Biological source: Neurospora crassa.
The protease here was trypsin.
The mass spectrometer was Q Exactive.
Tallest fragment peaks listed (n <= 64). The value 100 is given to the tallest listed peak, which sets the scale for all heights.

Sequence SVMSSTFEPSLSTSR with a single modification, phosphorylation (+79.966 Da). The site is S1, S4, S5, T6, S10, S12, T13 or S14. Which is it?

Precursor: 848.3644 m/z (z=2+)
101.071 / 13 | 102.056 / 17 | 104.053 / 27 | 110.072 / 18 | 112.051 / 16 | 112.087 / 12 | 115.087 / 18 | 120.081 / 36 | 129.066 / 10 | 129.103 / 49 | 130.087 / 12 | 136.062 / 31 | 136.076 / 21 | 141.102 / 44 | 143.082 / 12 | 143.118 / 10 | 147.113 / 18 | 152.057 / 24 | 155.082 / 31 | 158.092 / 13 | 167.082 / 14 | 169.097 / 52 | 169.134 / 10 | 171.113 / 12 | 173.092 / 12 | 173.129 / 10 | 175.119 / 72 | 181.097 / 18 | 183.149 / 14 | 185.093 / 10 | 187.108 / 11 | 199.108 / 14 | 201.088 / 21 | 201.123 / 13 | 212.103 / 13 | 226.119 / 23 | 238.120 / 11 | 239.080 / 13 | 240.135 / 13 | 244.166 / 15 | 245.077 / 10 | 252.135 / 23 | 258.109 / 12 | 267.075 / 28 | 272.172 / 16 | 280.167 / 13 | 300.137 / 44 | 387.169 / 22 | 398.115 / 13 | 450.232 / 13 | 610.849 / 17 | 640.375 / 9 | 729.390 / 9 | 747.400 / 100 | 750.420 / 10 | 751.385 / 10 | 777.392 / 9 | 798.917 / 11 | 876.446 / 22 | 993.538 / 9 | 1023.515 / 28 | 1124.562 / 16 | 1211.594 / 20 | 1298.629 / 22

b2+ at 267.075, b3+ at 398.115 and y12+ at 1298.629: consistent with S1, not with S4. Checked against b2+ at 267.075, y11+ at 1211.594 and y12+ at 1298.629: S1 fits, no fit for S5. Putting the modification on S1 matches b2+ at 267.075, y11+ at 1211.594 and y12+ at 1298.629; putting it on T6 does not. So it is S1: S[Phospho]VMSSTFEPSLSTSR.

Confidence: 99%
Annotation: 102.06 (immonium E), 104.05 (immonium M), 112.09 (immonium R-NH3), 120.08 (immonium F), 158.09 (y1-NH3+), 167.08 (int(PS-H2O)), 169.10 (b2-H3PO4+), 173.13 (int(SL-CO)), 175.12 (y1+), 185.09 (int(PS)), 201.12 (int(SL)), 239.08 (a2+), 267.08 (b2+), 300.14 (b3-H3PO4+), 387.17 (b4-H3PO4+), 398.12 (b3+), 450.23 (y4+), 729.39 (y7-H2O+), 747.40 (y7+), 876.45 (y8+), 1023.52 (y9+), 1124.56 (y10+), 1211.59 (y11+), 1298.63 (y12+)